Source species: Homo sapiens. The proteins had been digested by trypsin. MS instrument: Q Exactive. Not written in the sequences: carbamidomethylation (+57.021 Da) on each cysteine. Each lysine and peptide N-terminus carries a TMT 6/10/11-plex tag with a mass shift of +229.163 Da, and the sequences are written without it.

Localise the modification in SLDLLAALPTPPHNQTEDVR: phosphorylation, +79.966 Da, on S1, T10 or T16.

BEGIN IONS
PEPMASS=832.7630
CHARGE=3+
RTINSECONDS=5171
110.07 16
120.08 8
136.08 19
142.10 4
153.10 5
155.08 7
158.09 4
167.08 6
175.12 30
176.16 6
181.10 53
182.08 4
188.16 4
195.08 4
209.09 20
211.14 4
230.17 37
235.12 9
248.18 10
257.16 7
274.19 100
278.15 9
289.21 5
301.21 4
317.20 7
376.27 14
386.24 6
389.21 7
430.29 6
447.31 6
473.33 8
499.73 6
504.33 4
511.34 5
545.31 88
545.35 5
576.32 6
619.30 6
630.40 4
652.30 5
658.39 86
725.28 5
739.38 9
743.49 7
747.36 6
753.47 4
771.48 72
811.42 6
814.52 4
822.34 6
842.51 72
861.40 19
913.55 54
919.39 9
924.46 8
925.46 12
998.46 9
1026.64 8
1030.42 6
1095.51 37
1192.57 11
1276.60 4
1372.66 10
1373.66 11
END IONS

A fit to y7 at 861.40, y9 at 1095.51 and y10 at 1192.57 is obtained with T10 and not with T16. ion(s): b3 at 545.31, b4 at 658.39 and b6 at 842.51 | fits: T10 | does not fit: S1. The modification is placed on T10, which gives SLDLLAALPT[Phospho]PPHNQTEDVR.

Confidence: 0.99
Peak annotations: 110.07 Imm-H, 158.09 y1-17, 175.12 y1, 211.14 internal LP, 230.17 tag ion, 235.12 internal PH, 257.16 y2-17, 274.19 y2, 289.21 a1, 317.20 b1, 389.21 y3, 430.29 b2, 499.73 y8^2+, 545.31 b3, 619.30 y5, 630.40 a4, 658.39 b4, 743.49 a5, 747.36 y6, 753.47 b5-18, 771.48 b5, 814.52 a6, 842.51 b6, 861.40 y7, 913.55 b7, 998.46 y8, 1026.64 b8, 1095.51 y9, 1192.57 y10, 1372.66 y12-98, 1373.66 y12-98 isotope